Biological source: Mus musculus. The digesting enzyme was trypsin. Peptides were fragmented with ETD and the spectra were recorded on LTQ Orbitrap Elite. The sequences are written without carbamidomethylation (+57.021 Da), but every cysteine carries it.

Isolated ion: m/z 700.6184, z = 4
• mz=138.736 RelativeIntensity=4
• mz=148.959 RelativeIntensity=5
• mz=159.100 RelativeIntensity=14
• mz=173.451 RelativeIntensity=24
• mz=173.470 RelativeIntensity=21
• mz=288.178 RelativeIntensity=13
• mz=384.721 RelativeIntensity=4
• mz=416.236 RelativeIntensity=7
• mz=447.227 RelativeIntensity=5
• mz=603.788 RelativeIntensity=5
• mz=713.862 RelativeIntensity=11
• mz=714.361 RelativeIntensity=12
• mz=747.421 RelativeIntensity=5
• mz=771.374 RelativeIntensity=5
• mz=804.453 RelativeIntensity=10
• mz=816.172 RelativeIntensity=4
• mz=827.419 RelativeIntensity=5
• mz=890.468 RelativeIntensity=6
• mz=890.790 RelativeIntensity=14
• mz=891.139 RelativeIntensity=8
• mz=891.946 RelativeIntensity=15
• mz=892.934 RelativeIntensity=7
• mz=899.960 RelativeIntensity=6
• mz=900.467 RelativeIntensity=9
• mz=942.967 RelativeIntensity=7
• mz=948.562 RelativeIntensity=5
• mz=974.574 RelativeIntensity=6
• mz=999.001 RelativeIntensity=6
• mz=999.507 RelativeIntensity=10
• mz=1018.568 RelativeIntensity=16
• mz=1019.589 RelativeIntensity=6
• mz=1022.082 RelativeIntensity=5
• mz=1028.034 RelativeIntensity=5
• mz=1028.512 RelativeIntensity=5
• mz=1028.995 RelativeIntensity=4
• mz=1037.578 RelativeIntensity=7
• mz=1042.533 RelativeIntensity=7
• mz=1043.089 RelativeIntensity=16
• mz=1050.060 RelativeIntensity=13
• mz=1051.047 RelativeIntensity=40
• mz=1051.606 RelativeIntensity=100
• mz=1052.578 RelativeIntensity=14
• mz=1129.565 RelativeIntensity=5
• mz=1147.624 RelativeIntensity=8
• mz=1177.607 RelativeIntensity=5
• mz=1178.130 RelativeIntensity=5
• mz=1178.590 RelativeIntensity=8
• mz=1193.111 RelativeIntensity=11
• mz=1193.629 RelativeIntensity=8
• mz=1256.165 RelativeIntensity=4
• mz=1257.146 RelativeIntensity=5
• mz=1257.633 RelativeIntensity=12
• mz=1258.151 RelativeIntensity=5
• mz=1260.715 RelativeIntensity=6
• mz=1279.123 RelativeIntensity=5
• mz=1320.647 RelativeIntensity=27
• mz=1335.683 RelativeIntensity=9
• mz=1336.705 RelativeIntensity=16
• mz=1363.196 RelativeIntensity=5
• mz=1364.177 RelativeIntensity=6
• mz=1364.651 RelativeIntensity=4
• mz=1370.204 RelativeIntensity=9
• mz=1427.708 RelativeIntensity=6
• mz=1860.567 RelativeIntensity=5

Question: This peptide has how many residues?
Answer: Peptide length = 24 residues.

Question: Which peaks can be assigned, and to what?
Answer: z3 = 447.227; z8 = 1028.512; z12 2+ = 713.862; z14 2+ = 827.419; z15 2+ = 891.946; z17 2+ = 999.001; z21 2+ = 1193.111; z22 2+ = 1257.146; z23 3+ = 890.468; c2 = 288.178; c3 = 416.236; c6 = 747.421; c7 = 804.453; c9 = 1018.568; c10 = 1147.624; c11 = 1260.715; c21 2+ = 1177.607; c23 2+ = 1335.683; c23 3+ = 890.790; z12 2+ M+1 = 714.361; z17 2+ M+1 = 999.507

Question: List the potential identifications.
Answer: NRQFIAGLTELNDSPVPLELERCK, confident, 99%

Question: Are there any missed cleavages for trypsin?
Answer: 2, C-terminal to R2 and R22.